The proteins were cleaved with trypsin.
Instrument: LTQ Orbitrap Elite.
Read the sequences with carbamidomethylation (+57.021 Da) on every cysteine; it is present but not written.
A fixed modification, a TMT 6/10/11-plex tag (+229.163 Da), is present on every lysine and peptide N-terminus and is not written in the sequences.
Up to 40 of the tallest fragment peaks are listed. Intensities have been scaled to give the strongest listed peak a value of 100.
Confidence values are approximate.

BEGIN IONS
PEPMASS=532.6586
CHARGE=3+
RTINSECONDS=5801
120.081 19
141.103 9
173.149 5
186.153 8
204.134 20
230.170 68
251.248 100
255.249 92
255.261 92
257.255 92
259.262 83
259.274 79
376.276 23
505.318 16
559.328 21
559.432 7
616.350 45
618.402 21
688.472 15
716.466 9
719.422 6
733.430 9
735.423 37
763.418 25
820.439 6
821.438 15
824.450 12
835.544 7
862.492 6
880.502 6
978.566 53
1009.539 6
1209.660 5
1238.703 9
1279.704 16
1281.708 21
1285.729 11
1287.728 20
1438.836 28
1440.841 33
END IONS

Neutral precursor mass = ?
1594.954 Da, calculated as (m/z − 1.00728) × 3.

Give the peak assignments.
120.081 [imm(F)], 230.170 [intact tag], 376.276 [y1], 505.318 [y2], 559.432 [a1], 618.402 [y3], 688.472 [a2], 716.466 [b2], 733.430 [y4], 835.544 [a3], 862.492 [y5-H2O], 880.502 [y5], 978.566 [b4], 1009.539 [y6]

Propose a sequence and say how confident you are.
KEFDLEK, confident, 99%